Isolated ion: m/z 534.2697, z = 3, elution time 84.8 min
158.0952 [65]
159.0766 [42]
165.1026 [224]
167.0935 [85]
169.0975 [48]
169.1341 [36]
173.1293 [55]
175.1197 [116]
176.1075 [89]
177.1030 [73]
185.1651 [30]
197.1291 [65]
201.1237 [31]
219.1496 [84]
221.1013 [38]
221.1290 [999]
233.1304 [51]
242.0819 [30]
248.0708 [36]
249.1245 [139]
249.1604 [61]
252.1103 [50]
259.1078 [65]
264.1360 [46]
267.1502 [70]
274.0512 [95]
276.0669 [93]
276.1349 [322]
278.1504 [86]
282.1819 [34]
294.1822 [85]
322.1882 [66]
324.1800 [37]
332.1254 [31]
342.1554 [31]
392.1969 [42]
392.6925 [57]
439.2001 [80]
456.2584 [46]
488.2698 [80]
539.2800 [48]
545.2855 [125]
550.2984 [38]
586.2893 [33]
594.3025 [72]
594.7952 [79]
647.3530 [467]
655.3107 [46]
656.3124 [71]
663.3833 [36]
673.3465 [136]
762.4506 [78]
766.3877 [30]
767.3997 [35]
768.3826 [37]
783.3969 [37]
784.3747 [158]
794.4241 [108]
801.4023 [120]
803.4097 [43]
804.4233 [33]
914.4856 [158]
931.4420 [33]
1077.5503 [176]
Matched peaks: 221.1290 [a2], 249.1245 [b2], 252.1103 [internal GH(+57.02)], 276.1349 [internal FQ], 294.1822 [y2], 342.1554 [internal H(+57.02)F], 392.6925 [y6-NH3++], 439.2001 [internal FQY], 488.2698 [y3], 539.2800 [y8++], 545.2855 [y4], 594.7952 [y9-NH3++], 656.3124 [y5-NH3], 673.3465 [y5], 784.3747 [y6-NH3], 801.4023 [y6], 914.4856 [y7], 1077.5503 [y8]
Match: TFFQYLQQGH(+57.02)FK (75%); other (25%)

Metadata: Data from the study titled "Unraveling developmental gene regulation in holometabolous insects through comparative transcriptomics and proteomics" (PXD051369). The sample originates from Bombyx mori. The sample: material: whole animal; time: pupa, day 3 post-pupation; stage: pupa. For digestion, trypsin was used. Note that the data were acquired on Orbitrap Exploris 480 with HCD fragmentation.